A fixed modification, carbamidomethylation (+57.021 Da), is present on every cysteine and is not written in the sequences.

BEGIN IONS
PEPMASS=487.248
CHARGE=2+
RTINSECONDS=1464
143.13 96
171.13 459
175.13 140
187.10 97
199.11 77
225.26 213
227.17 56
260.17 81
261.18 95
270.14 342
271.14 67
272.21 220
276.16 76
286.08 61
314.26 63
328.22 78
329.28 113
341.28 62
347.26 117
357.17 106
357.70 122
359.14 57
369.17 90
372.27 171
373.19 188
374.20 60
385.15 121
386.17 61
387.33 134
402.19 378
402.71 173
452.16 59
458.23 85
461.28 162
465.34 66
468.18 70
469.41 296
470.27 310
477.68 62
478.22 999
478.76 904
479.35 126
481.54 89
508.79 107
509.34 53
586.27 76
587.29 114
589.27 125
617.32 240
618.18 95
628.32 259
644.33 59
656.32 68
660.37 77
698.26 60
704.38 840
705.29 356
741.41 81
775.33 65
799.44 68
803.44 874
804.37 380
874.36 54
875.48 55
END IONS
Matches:
* VAVSEDTPR | secure, 99%
Mods: none | Calculated mass: 972.4876 Da | Explained intensity: 53% | Cleavages seen: 7 of 8 | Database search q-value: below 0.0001 | Taxon: Prymnesium parvum
Marked peaks: [(478.22, "precursor-H2O²⁺"), (803.44, "y7"), (704.38, "y6"), (171.13, "b2"), (804.37, "y7 iso1"), (402.19, "y7²⁺"), (705.29, "y6 iso1"), (270.14, "b3"), (617.32, "y5"), (272.21, "y2"), (373.19, "y3"), (175.13, "y1"), (329.28, "a4"), (357.17, "b4"), (143.13, "a2"), (618.18, "y5 iso1"), (468.18, "b5-H2O"), (799.44, "b8"), (374.20, "y3 iso1"), (874.36, "y8")]

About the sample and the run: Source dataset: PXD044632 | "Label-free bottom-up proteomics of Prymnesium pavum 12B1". Sample from Prymnesium parvum. Conditions of this sample: strain: 12B1; material: lyophilized cell pellet; extract: tryptic peptides (urea/SDS lysate). The protein sample was treated with trypsin for digestion. Spectra from Orbitrap Fusion, fragmentation method CID. Fragment masses are of low resolution, good to about 0.5 m/z.